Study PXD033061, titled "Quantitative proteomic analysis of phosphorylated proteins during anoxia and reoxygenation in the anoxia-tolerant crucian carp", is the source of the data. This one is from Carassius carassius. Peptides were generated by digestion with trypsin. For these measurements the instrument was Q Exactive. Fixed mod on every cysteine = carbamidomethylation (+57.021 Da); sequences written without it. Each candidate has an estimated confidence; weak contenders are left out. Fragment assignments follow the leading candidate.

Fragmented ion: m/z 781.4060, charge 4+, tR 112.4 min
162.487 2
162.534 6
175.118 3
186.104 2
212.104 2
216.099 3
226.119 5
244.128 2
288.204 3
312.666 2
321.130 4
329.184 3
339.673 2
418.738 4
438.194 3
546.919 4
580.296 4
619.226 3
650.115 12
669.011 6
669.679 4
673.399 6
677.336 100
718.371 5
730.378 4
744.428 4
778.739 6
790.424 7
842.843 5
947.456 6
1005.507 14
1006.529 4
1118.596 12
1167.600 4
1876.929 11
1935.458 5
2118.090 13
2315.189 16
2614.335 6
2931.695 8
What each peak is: 175.118 y1 +R; 677.336 y6; 790.424 y7 +I; 1005.507 y9 +SQ; 1118.596 y10 +L; 244.128 b2 +DK; 1876.929 b16; 669.011 b17 3+ +Q; 2118.090 b18 +L; 226.119 b2-H2O; 2315.189 b20-H2O; 212.104 PN internal; 216.099 SQ internal; 329.184 QLS internal
Interpretation: DKEGNKPLDKPEQFLHQLSQIPNFSGR
Posterior probability: 0.90
PTMs: none
Theoretical neutral mass: 3121.5945 Da
Mass error: +0.1 ppm
Bond coverage: 7 of 26
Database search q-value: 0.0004
Neutral mass: 3121.595 Da
Stretches of unproven order: D1-K2, E3-H16, S19-Q20, P22-G26